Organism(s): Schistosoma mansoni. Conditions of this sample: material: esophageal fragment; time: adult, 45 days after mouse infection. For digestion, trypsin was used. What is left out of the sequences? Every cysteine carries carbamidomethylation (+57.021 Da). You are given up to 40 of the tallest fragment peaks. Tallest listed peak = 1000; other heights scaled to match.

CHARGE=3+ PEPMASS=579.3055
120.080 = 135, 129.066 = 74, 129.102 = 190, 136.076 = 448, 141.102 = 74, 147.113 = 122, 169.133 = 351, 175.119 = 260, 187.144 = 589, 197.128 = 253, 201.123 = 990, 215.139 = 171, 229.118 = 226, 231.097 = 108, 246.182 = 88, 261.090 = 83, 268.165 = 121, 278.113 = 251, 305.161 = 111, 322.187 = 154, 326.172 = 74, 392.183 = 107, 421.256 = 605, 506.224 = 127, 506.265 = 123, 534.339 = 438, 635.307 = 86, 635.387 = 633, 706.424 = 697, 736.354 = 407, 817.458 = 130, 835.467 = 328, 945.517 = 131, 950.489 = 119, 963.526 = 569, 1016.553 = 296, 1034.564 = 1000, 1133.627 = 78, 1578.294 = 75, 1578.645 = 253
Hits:
1) DIYNPVAGAEATIVFR, high
Modified residues: none; Calculated mass: 1734.8941 Da; Matched intensity: 84%; Bonds covered: 13 of 15; Stretches of unproven order: D1-I2, G8-A9
Peak annotations: immonium F at 120.080; int AG at 129.066; immonium Y at 136.076; int PV-CO at 169.133; y1 at 175.119; int TI-CO at 187.144; int PV at 197.128; a2 at 201.123; int TI at 215.139; b2 at 229.118; int PVA at 268.165; int YN at 278.113; y2-NH3 at 305.161; y2 at 322.187; b3 at 392.183; y3 at 421.256; b4 at 506.224; y4 at 534.339; y5 at 635.387; y6 at 706.424; y7-H2O at 817.458; y7 at 835.467; y9-H2O at 945.517; y9 at 963.526; y10-H2O at 1016.553; y10 at 1034.564; y11 at 1133.627